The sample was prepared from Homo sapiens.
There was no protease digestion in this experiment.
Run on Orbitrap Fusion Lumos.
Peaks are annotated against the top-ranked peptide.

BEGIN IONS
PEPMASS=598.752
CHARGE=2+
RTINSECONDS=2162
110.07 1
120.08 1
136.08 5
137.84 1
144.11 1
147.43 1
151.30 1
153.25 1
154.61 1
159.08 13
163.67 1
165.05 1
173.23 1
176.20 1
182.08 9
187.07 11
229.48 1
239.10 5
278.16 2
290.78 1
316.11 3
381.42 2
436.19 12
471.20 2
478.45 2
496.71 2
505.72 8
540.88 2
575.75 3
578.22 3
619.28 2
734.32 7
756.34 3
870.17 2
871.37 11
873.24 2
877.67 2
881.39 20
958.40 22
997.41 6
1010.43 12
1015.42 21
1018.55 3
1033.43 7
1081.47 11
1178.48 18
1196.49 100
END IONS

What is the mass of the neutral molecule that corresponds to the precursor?
Neutral mass = 2 × (m/z − 1.00728) = 1195.489 Da.

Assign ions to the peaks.
  110.07 Imm-H
  120.08 Imm-F
  136.08 Imm-Y
  159.08 a2
  182.08 y1
  187.07 b2
  239.10 y2
  316.11 b3
  436.19 b7 2+
  496.71 y8-H2O 2+
  505.72 y8 2+
  578.22 y5
  619.28 b5
  734.32 y6
  756.34 b6
  871.37 b7
  881.39 y7
  958.40 b8
  997.41 b9-H2O
  1010.43 y8
  1015.42 b9
  1081.47 y9
  1196.49 precursor

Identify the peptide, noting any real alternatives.
1. DAEFRHDSGY (99%)

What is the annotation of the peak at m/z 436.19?
The peak at m/z 436.19 belongs to b7 2+, i.e. the first 7 residues (DAEFRHD), charge 2+.